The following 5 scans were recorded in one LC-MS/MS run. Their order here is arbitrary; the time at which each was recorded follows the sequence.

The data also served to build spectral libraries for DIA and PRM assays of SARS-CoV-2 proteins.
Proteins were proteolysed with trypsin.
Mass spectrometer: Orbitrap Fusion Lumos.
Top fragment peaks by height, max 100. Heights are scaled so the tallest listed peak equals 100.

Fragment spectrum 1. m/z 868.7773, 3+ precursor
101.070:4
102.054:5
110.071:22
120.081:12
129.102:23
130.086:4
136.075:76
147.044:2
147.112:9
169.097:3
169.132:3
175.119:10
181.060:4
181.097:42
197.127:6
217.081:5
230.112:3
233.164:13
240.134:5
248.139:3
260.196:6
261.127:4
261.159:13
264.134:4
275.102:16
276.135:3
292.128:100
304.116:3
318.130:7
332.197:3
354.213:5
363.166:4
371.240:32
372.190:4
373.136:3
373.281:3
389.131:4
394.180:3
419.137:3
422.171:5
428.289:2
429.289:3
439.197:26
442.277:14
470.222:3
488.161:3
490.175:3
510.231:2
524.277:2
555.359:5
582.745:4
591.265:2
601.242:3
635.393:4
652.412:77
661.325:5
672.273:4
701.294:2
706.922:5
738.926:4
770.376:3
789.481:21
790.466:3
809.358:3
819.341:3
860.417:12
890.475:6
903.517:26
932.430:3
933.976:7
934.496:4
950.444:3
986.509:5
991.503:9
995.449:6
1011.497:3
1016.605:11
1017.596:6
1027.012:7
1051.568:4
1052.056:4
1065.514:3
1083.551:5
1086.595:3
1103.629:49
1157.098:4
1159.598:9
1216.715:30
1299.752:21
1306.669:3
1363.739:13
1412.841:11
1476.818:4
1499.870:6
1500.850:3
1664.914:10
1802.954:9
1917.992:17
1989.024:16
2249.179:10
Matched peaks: b2 at 292.128, y6 at 652.412, imm. Y at 136.075, y10 at 1103.629, y3 at 371.240, y11 at 1216.715, b3 at 439.197, y8 at 903.517, imm. H at 110.071, y7 at 789.481, y12-CH4SO at 1299.752, y18-CH4SO at 1917.992, b2-NH3 at 275.102, y4 at 442.277, y12 at 1363.739, internal FL-CO at 233.164, internal FL at 261.159, imm. F at 120.081, y9 at 1016.605, y13-CH4SO at 1412.841, y21-CH4SO at 2249.179, y1 at 175.119, y15 at 1664.914, y18²⁺ at 991.503, y19²⁺ at 1027.012, y14-CH4SO at 1499.870, internal PV at 197.127, y16²⁺ at 890.475, y3-NH3 at 354.213, y20²⁺ at 1083.551, b3-NH3 at 422.171, internal DT at 217.081, y13-CH4SO²⁺ at 706.922, y5 at 555.359, y13²⁺ at 738.926, y21²⁺ at 1157.098, y20-CH4SO²⁺ at 1051.568, y13 at 1476.818, y6-NH3 at 635.393, internal LM[Oxidation] at 261.127, imm. Q at 101.070, internal ADSD at 389.131, a2 at 264.134, internal QF-CO at 248.139, internal QF at 276.135, internal SDT at 304.116, y10-NH3 at 1086.595, internal FLA at 332.197, internal PV-CO at 169.132, internal AP at 169.097, internal DSDT at 419.137
Top candidate: YQFLADSDTSLM[Oxidation]LSLNHPLAPVR (very strong, 99%)
Retention time: 13.9 min

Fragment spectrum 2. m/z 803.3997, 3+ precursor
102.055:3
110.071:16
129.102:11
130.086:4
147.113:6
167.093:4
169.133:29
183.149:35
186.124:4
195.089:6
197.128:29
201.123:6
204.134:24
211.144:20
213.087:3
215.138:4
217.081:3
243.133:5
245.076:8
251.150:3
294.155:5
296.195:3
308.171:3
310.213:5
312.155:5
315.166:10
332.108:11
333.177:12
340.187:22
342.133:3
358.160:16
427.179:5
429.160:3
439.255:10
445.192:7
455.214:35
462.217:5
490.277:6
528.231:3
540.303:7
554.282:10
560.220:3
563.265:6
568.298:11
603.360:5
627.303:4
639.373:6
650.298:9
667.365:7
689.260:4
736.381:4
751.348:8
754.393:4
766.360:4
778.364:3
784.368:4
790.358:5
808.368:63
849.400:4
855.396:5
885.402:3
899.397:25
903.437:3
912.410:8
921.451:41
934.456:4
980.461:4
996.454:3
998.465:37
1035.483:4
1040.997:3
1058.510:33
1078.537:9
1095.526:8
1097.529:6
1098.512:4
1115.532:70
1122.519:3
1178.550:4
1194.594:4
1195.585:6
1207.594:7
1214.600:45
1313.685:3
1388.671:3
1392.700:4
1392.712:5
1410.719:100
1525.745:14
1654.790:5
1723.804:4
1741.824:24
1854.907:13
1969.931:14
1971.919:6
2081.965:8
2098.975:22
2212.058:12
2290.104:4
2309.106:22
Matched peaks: y14 at 1410.719, y11 at 1115.532, y8 at 808.368, y12 at 1214.600, y9 at 921.451, b9 at 998.465, internal PL-CO at 183.149, internal PLED at 455.214, y10 at 1058.510, b2 at 197.128, a2 at 169.133, y17 at 1741.824, y2 at 204.134, y20 at 2098.975, internal PLE at 340.187, y22 at 2309.106, internal PL at 211.144, internal LED at 358.160, imm. H at 110.071, y15 at 1525.745, y19 at 1969.931, y18 at 1854.907, y21 at 2212.058, y3 at 333.177, y1-H2O at 129.102, internal PLEDL at 568.298, internal SED at 332.108, b5 at 554.282, y3-H2O at 315.166, b4 at 439.255, y6 at 650.298, y20-NH3 at 2081.965, y7 at 751.348, internal ED at 245.076, b10 at 1095.526, b6 at 667.365, y4-NH3 at 445.192, a6 at 639.373, y1 at 147.113, internal LS at 201.123, y11-H2O at 1097.529, internal PVVGH at 490.277, y5 at 563.265, internal GH at 195.089, internal PVVGHL at 603.360, internal DPV at 312.155, b3 at 310.213, y14-H2O at 1392.712, y4 at 462.217, internal VGH at 294.155, y8-H2O at 790.358, y16 at 1654.790, internal LE at 243.133, y2-H2O at 186.124, internal LE-CO at 215.138, y17-H2O at 1723.804, y3²⁺ at 167.093, b9-H2O at 980.461, b11 at 1194.594, b7 at 754.393, y11-NH3 at 1098.512, y1-NH3 at 130.086, b7-H2O at 736.381, internal SE at 217.081, internal PVV at 296.195, internal HL at 251.150, internal GHL at 308.171, imm. E at 102.055, y9-H2O at 903.437, internal DP at 213.087, internal SEDP at 429.160
Top candidate: VPLEDLSEDPVVGHLGTSTEEGK (very strong, 99%)
Retention time: 11.5 min

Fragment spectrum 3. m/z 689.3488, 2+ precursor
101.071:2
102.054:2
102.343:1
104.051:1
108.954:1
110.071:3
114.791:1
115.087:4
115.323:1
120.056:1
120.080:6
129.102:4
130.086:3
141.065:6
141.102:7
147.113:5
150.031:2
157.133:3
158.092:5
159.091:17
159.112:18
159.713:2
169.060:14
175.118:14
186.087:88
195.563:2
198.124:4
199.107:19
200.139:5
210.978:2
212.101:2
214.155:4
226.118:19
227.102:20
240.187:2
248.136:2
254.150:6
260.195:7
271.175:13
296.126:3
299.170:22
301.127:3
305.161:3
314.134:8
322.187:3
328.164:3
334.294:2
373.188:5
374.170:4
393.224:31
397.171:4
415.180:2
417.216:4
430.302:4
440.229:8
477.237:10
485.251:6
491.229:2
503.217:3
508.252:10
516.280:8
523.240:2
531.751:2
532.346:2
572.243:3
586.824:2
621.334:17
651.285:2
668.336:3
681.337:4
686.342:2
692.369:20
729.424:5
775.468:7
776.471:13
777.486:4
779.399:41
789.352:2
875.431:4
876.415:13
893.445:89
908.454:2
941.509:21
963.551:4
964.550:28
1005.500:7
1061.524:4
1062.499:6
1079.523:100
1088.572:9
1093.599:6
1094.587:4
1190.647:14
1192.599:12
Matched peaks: y9 at 1079.523, y8 at 893.445, b2 at 186.087, y7 at 779.399, y3 at 393.224, b3 at 299.170, y6 at 692.369, imm. W at 159.091, y5 at 621.334, y1 at 175.118, b2-NH3 at 169.060, y8-NH3 at 876.415, a3 at 271.175, y10 at 1192.599, y4 at 508.252, y9-NH3 at 1062.499, imm. F at 120.080, b4 at 485.251, a2 at 158.092, y8-H2O at 875.431, y2-NH3 at 305.161, y2 at 322.187, internal WN at 301.127, y4-NH3 at 491.229, y9-NH3²⁺ at 531.751
Top candidate: ANIWNSALDAFR (very strong, 99%)
Retention time: 14.0 min

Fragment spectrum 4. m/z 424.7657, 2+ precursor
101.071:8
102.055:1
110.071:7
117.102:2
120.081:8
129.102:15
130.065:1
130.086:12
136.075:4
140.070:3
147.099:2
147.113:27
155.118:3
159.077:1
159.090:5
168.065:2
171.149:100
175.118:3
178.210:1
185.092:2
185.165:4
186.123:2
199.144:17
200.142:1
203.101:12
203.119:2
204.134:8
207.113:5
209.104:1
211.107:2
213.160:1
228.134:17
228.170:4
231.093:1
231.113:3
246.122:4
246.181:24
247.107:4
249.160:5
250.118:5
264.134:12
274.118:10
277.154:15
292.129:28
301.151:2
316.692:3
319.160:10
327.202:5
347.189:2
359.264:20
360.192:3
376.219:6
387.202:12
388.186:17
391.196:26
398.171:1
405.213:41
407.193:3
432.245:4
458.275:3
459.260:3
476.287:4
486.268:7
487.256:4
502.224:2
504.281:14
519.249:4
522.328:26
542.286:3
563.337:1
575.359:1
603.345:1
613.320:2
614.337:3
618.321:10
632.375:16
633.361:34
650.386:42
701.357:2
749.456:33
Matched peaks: a2 at 171.149, y5 at 650.386, internal QYL at 405.213, y5-NH3 at 633.361, y6 at 749.456, internal QY at 292.129, y1 at 147.113, y4 at 522.328, internal VQY at 391.196, y2 at 246.181, y3 at 359.264, internal VQ at 228.134, b2 at 199.144, y1-H2O at 129.102, internal YL at 277.154, internal VQYL at 504.281, internal QY-CO at 264.134, y1-NH3 at 130.086, imm. Q at 101.071, internal YL-CO at 249.160, b3 at 327.202, imm. Y at 136.075, internal LV-CO at 185.165, y2-H2O at 228.170, internal LV at 213.160, b5 at 603.345
Top candidate: VVQYLVK (very strong, 99%)
Retention time: 7.0 min

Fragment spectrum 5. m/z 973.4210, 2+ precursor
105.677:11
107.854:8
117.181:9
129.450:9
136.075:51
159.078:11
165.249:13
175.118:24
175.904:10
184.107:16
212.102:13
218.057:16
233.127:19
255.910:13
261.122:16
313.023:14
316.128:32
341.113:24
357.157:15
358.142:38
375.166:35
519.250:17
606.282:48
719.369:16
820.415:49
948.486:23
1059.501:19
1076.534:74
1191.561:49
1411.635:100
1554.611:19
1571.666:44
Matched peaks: y12 at 1411.635, y9 at 1076.534, imm. Y at 136.075, y7 at 820.415, y10 at 1191.561, y5 at 606.282, y13 at 1571.666, b3-NH3 at 358.142, b3 at 375.166, y1 at 175.118, y8 at 948.486, internal PY-CO at 233.127, y9-NH3 at 1059.501, y4 at 519.250, internal C[Carbamidomethyl]G at 218.057, a2 at 184.107, y6 at 719.369, internal PY at 261.122, b3-H2O at 357.157, b2 at 212.102
Top candidate: NPYC[Carbamidomethyl]GYDQQTLSSQER (very strong, 99%)
Retention time: 7.1 min